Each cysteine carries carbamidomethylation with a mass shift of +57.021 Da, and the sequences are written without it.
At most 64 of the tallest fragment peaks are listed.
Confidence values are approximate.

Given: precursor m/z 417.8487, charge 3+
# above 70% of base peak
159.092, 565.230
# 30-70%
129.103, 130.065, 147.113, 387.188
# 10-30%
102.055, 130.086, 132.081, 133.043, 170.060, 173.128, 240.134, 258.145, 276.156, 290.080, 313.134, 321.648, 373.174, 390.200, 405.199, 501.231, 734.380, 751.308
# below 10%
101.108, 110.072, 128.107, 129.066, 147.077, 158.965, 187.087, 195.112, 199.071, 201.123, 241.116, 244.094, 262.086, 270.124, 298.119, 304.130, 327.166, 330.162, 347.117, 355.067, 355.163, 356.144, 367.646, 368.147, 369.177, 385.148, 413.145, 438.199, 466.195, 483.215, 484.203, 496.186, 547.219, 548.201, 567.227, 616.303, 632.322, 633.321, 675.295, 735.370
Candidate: KEN[Deamidated]QWCEEK, 0.98
Formula: C52H78N14O20S
Explained intensity: 67%
Bond coverage: 7 of 8
Order not fixed by the main ion series: K1-E2
Ion assignments:
* 147.11 = y1
* 276.16 = y2
* 405.20 = y3
* 565.23 = y4
* 751.31 = y5
* 258.15 = b2
* 373.17 = b3
* 187.09 = b3^2
* 501.23 = b4
* 129.10 = y1-H2O
* 130.09 = y1-NH3
* 387.19 = y3-H2O
* 547.22 = y4-H2O
* 548.20 = y4-NH3
* 367.65 = y5-NH3^2
* 240.13 = b2-H2O
* 241.12 = b2-NH3
* 355.16 = b3-H2O
* 356.14 = b3-NH3
* 484.20 = b4-NH3
* 101.11 = a1
* 244.09 = int N[Deamidated]Q
* 262.09 = int CE-CO
* 290.08 = int CE
* 347.12 = int WC
* 102.06 = imm(E)
* 133.04 = imm(C(cam))
* 159.09 = imm(W)

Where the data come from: Derived from Homo sapiens. Sample conditions: strain: MCF7; material: cell line. The protease here was trypsin. Fragmentation: HCD.